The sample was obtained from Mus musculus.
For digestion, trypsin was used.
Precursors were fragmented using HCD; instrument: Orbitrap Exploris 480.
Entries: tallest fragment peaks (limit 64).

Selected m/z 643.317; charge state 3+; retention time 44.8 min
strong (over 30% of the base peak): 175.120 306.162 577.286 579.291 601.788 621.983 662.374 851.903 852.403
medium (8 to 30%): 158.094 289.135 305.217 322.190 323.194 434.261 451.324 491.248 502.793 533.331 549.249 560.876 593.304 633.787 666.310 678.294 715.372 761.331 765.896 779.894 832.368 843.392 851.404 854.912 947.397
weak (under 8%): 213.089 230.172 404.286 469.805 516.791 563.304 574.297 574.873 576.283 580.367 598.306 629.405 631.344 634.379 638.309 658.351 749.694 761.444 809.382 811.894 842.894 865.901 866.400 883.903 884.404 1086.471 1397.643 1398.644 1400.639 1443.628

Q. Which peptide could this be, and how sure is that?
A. [TMTpro]-VEEVRDAM[Oxidation]ENEMR
Confidence in the match: 99%

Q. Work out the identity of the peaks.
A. 158.094 -> y1-NH3; 175.120 -> y1; 289.135 -> y2-NH3; 305.217 -> whole tag; 306.162 -> y2; 404.286 -> b1; 516.791 -> b6++; 533.331 -> b2; 549.249 -> y4; 601.788 -> y10-CH4SO++; 621.983 -> precursor-CH4SO+++; 633.787 -> y10++; 634.379 -> a3; 662.374 -> b3; 678.294 -> y5; 761.331 -> y6-CH4SO; 761.444 -> b4; 811.894 -> b11++; 832.368 -> y7-CH4SO; 947.397 -> y8-CH4SO

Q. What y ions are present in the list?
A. y1, y2, y4, y5 and y10.